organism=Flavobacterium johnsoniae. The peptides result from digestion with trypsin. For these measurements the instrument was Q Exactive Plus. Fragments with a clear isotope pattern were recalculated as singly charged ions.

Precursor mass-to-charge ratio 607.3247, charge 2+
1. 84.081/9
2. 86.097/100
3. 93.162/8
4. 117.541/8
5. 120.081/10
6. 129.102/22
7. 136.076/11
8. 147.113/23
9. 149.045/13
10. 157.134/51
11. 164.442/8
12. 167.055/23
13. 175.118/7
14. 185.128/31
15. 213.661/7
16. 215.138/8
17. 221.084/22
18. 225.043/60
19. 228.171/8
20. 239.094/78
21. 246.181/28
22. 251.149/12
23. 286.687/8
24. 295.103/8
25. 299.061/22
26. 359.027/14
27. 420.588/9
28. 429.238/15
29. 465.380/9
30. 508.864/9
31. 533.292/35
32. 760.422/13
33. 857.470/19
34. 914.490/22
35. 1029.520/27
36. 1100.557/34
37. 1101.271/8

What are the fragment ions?
147.11 -> y1 | 246.18 -> y2 | 533.29 -> y5 | 760.42 -> y7 | 857.47 -> y8 | 429.24 -> y8^2+ | 914.49 -> y9 | 1029.52 -> y10 | 1100.56 -> y11 | 185.13 -> b2 | 129.10 -> y1-18 | 228.17 -> y2-18 | 157.13 -> a2 | 215.14 -> internal-IT | 84.08 -> imm(K-17) | 86.10 -> imm(L/I)

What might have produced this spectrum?
LADGPNITADVK [0.99]

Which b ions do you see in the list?
b2.

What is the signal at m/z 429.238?
At m/z 429.238: y8^2+, corresponding to the last 8 residues (PNITADVK), charge 2+.